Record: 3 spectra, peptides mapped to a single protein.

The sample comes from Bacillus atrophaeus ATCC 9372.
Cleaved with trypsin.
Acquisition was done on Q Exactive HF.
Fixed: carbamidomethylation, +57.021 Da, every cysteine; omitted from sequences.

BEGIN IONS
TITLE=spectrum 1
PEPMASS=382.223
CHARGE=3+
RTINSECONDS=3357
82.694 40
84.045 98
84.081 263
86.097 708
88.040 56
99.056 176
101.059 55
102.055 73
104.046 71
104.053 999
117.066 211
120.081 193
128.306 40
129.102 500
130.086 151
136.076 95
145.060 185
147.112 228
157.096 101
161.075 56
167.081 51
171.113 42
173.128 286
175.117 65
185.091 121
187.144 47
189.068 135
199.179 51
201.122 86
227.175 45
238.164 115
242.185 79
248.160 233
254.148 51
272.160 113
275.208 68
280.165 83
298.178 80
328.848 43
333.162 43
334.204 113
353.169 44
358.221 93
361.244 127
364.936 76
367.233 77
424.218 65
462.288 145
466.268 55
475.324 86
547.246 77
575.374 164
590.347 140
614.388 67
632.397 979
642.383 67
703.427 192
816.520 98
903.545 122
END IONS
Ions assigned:
147.112 → y1
275.208 → y2
475.324 → y4
238.164 → y4(2+)
590.347 → y5
703.427 → y6
816.520 → y7
903.545 → y8
334.204 → y9(3+)
145.060 → b2
129.102 → y1-H2O
130.086 → y1-NH3
424.218 → b5-H2O
117.066 → a2
84.081 → K-NH3 immonium
86.097 → L/I immonium
88.040 → D immonium
Possible sequences: {"GSPSIIDSLKK": "99%"}
Probable co-eluting peptide: MGLTLTK [z=2] - b2 189.068, y2 248.160, y3 361.244, y4 462.288, y5 575.374, y6 632.397

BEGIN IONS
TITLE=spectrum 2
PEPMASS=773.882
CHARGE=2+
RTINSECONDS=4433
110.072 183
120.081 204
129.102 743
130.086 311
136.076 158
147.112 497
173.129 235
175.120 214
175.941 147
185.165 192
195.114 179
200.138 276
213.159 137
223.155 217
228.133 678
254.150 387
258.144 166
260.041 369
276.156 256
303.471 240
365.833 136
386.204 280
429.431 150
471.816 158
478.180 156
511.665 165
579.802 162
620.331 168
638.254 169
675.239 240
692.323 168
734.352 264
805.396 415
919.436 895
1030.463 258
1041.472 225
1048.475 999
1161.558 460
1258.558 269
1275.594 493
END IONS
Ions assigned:
147.112 → y1
276.156 → y2
734.352 → y6
805.396 → y7
919.436 → y8
1048.475 → y9
1161.558 → y10
1275.594 → y11
386.204 → b4
129.102 → y1-H2O
130.086 → y1-NH3
258.144 → y2-H2O
1030.463 → y9-H2O
1258.558 → y11-NH3
254.150 → b3-H2O
200.138 → int(IN-CO)
228.133 → int(IN)
Possible sequences: {"ASINLENADETIEK": "99%"}

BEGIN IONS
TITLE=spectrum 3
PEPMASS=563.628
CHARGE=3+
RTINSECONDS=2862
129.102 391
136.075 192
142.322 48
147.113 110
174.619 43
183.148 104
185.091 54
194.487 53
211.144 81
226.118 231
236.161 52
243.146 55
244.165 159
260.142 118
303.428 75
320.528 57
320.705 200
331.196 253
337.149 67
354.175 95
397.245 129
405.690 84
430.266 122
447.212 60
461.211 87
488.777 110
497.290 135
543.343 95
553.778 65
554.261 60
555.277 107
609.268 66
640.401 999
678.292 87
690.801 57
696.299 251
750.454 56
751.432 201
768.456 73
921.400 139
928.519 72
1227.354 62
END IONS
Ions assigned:
147.113 → y1
244.165 → y2
331.196 → y3
430.266 → y4
543.343 → y5
640.401 → y6
320.705 → y6(2+)
768.456 → y7
497.290 → y9(2+)
260.142 → b2
609.268 → b5
696.299 → b6
921.400 → b8
461.211 → b8(2+)
129.102 → y1-H2O
750.454 → y7-H2O
751.432 → y7-NH3
488.777 → y9-NH3(2+)
678.292 → b6-H2O
183.148 → int(PI-CO)
185.091 → int(SP)
211.144 → int(PI)
226.118 → int(PQ)
354.175 → int(PQQ)
397.245 → int(PIVS)
136.075 → Y immonium
Possible sequences: {"MKEGYSPQQPIVSPK": "99%"}

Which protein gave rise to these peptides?
YbbR-like domain-containing protein (BATR1942_19535, A0ABN3ZH51).

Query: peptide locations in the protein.
MKEGYSPQQPIVSPK (155-169), ASINLENADETIEK (188-201), GSPSIIDSLKK (358-368).

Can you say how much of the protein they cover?
The coverage comes to 40 of 479 residues, or 8%.